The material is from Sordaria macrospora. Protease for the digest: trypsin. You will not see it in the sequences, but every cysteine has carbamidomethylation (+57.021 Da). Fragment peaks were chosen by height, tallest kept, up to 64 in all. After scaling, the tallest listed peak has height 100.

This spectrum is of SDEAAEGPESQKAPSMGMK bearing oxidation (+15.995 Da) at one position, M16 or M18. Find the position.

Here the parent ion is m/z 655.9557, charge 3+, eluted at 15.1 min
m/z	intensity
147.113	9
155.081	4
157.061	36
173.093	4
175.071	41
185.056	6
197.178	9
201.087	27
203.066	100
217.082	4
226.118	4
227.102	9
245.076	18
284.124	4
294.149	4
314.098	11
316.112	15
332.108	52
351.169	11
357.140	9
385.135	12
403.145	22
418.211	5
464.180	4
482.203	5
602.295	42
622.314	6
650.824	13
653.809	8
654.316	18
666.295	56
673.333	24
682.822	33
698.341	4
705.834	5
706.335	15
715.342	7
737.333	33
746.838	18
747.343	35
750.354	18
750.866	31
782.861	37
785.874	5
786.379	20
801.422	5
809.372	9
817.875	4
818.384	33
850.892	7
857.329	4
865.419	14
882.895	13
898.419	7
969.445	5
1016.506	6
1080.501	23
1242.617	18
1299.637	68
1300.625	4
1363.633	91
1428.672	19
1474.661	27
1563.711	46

Looking at y2 at 294.149 and y3 at 351.169, the match is with M18, not with M16. SDEAAEGPESQKAPSMGM(+15.99)K, modified at M18.

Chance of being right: 98%
Assignments: y1 at 147.113, internal GP at 155.081, internal EA-28 at 173.093, a2 at 175.071, b2-18 at 185.056, internal EA at 201.087, b2 at 203.066, internal ES at 217.082, internal PE at 227.102, internal DE at 245.076, internal EGP at 284.124, y2 at 294.149, b3-18 at 314.098, internal DEA at 316.112, b3 at 332.108, y3 at 351.169, b4-18 at 385.135, b4 at 403.145, y4-64 at 418.211, y4 at 482.203, y6-64 at 602.295, y12(2+) at 653.809, y6 at 666.295, y7-64 at 673.333, y7 at 737.333, y14(2+) at 746.838, y16-64(2+) at 785.874, y16-17(2+) at 809.372, y16(2+) at 817.875, y8 at 865.419, y10 at 1080.501, y12-64 at 1242.617, y13-64 at 1299.637, y13 at 1363.633, y14-64 at 1428.672, y14-18 at 1474.661, y15 at 1563.711